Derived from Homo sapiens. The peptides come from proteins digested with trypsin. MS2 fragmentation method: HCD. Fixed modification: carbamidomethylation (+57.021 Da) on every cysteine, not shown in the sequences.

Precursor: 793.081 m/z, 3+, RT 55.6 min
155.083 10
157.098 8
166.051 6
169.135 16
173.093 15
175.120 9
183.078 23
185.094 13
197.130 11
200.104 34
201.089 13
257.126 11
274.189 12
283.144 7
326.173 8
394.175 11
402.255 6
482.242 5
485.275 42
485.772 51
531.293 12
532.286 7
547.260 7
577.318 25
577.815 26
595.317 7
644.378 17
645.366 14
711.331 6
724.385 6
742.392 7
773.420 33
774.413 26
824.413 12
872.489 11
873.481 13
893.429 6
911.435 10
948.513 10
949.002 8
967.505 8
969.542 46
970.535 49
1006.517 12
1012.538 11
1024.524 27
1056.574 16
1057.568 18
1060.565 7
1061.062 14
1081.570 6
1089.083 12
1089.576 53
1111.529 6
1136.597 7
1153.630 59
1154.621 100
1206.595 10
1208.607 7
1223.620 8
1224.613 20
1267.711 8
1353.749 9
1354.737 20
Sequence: AQ[+0.9840]GPGAFGSHLSLPSPVELEQVR
How sure: 0.60
Runners-up: AQGPGAFGSHLSLPSPVELEQVR via the M+1 peak 0.25; AQGPGAFGSHLSLPSPVELEQ[+0.9840]VR 0.15
Taxon: Homo sapiens; Observed mass: 2376.221 Da
Peaks accounted for (first sequence):
175.120,y1
274.189,y2
531.293,y4
644.378,y5
773.420,y6
872.489,y7
969.542,y8
485.275,y8++
1056.574,y9
1153.630,y10
577.318,y10++
1353.749,y12
1060.565,y20++
1089.083,y21++
201.089,b2
1111.529,b12
1224.613,b13
1136.597,y10-NH3
183.078,b2-H2O
394.175,b5-H2O
547.260,b12-H2O++
1206.595,b13-H2O
173.093,a2
283.144,int(GPGA)
326.173,int(PVE)
577.815,y10++ 13C
1061.062,y20++ 13C